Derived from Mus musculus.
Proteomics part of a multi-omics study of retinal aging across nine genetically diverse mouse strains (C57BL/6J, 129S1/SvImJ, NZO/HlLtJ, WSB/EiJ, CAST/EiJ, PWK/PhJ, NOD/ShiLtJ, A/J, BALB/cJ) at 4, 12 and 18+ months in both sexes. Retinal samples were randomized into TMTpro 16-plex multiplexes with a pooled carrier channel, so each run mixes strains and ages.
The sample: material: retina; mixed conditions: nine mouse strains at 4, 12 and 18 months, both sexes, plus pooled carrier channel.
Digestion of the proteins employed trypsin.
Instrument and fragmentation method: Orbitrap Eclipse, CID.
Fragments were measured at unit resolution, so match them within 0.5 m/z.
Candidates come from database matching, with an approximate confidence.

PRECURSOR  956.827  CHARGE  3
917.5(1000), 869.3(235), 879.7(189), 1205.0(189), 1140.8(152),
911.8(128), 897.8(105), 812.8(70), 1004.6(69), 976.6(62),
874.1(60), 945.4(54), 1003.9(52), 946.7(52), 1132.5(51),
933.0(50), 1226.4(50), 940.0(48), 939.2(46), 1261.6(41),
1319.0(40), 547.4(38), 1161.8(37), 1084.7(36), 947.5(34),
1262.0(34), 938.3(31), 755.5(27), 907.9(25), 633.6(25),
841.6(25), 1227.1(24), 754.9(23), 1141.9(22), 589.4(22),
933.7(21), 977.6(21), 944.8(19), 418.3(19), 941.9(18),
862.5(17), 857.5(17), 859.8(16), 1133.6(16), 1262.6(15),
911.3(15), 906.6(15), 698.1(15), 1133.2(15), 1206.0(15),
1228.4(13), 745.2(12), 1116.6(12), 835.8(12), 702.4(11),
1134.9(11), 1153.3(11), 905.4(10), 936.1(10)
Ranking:
- (tmtpro)-LEGGK(tmtpro)GDQDDLGVNC(cam)LQNNLT (0.99)
Molecular formula: C107[13C]14H200N30[15N]4O43S; Calculated mass: 2867.4580 Da; Matched intensity: 59%; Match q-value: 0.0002; Source protein: Chondroitin sulfate proteoglycan 5 (Cspg5, Q71M36); Protein positions: 546-566; Protein's organism: Mus musculus
Fragment matches: b(2) = 547.4, y(5) = 589.4, b(10)(2+) = 812.8, b(11)(2+) = 869.3, b(12)(2+) = 897.8, b(20)(3+) = 917.5, y(8) = 976.6, y(8)+i = 977.6, y(10) = 1132.5, b(16)(2+) = 1140.8, y(19)(2+) = 1161.8, b(17)(2+) = 1205.0, y(20)(2+) = 1226.4, b(19)(2+) = 1319.0